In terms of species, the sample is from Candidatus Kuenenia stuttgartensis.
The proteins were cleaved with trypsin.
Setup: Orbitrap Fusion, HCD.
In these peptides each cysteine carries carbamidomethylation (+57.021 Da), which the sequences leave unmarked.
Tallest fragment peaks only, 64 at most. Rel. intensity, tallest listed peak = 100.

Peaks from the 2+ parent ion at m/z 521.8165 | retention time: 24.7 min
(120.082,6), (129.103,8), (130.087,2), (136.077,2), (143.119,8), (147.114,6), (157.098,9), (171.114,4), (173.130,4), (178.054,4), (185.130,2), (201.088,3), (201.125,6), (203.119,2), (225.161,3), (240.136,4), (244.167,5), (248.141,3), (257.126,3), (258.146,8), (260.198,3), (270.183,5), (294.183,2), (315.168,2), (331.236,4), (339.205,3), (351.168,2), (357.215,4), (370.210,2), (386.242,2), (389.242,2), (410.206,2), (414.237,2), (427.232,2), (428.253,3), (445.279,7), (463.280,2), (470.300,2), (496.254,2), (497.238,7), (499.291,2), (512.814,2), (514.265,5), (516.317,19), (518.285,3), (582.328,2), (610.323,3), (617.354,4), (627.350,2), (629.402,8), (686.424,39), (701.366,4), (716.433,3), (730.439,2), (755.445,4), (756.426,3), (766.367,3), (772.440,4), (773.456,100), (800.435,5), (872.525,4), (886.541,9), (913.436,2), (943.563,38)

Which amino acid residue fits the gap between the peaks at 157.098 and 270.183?
The observed gap, 113.085, agrees with the residue mass of leucine or isoleucine (L/I), 113.084.

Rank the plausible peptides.
#1 VGISGIANALK, 99%

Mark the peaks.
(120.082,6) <?>, (129.103,8) <a2>, (130.087,2) <y1-NH3>, (136.077,2) <?>, (143.119,8) <int GI-CO>, (147.114,6) <y1>, (157.098,9) <b2>, (171.114,4) <int GI>, (173.130,4) <int IS-CO>, (178.054,4) <?>, (185.130,2) <int IA>, (201.088,3) <?>, (201.125,6) <int IS>, (203.119,2) <?>, (225.161,3) <?>, (240.136,4) <int GIS-H2O>, (244.167,5) <?>, (248.141,3) <?>, (257.126,3) <int ANA>, (258.146,8) <int GIS>, (260.198,3) <y2>, (270.183,5) <b3>, (294.183,2) <?>, (315.168,2) <int GISG>, (331.236,4) <y3>, (339.205,3) <b4-H2O>, (351.168,2) <?>, (357.215,4) <b4>, (370.210,2) <int IANA>, (386.242,2) <a5>, (389.242,2) <?>, (410.206,2) <?>, (414.237,2) <b5>, (427.232,2) <?>, (428.253,3) <y4-NH3>, (445.279,7) <y4>, (463.280,2) <y10-H2O(2+)>, (470.300,2) <?>, (496.254,2) <?>, (497.238,7) <?>, (499.291,2) <y5-NH3>, (512.814,2) <precursor-H2O(2+)>, (514.265,5) <?>, (516.317,19) <y5>, (518.285,3) <?>, (582.328,2) <?>, (610.323,3) <?>, (617.354,4) <?>, (627.350,2) <?>, (629.402,8) <y6>, (686.424,39) <y7>, (701.366,4) <?>, (716.433,3) <?>, (730.439,2) <?>, (755.445,4) <y8-H2O>, (756.426,3) <y8-NH3>, (766.367,3) <?>, (772.440,4) <?>, (773.456,100) <y8>, (800.435,5) <?>, (872.525,4) <?>, (886.541,9) <y9>, (913.436,2) <?>, (943.563,38) <y10>

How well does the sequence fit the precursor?
Expected m/z 521.8164; deviation +0.2 ppm.

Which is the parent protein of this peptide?
Uncharacterized protein (kuste3558, Q1Q2S9, Kuenenia stuttgartiensis), residues 261 to 271; it is shared, with other genes numbering 2.

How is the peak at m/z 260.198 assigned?
The signal at m/z 260.198 is annotated y2: the last 2 residues (LK), charge 1+.

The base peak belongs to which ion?
The m/z 773.456 peak is y8, meaning the last 8 residues (SGIANALK), charge 1+.